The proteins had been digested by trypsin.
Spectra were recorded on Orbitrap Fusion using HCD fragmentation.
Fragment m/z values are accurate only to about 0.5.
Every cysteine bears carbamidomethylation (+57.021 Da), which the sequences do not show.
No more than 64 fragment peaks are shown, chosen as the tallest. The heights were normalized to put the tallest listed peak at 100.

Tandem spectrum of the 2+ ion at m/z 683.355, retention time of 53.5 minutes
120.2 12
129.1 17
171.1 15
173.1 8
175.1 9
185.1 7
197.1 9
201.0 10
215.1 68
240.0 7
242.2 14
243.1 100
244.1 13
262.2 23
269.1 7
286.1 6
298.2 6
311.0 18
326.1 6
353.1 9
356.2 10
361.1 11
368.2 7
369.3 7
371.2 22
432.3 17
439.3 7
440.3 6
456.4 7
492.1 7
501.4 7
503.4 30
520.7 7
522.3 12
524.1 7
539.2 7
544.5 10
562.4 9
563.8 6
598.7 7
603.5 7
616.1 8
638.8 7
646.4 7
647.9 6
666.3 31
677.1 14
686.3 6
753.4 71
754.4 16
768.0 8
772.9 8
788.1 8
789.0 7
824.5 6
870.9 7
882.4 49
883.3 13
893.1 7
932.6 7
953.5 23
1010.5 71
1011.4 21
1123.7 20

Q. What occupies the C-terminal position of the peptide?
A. R (arginine).

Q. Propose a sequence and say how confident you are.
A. IELGAESYAAVSR - 0.99

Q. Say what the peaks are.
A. y1+ (175.1), y2+ (262.2), y3+ (361.1), y4+ (432.3), y5+ (503.4), y6+ (666.3), y7+ (753.4), y8+ (882.4), y9+ (953.5), y10+ (1010.5), y11+ (1123.7), y11++ (562.4), b2+ (243.1), b3+ (356.2), a2+ (215.1), a5+ (456.4), y7+ isotope (754.4), y8+ isotope (883.3), y10+ isotope (1011.4)

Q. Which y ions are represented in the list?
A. y1, y2, y3, y4, y5, y6, y7, y8, y9, y10 and y11.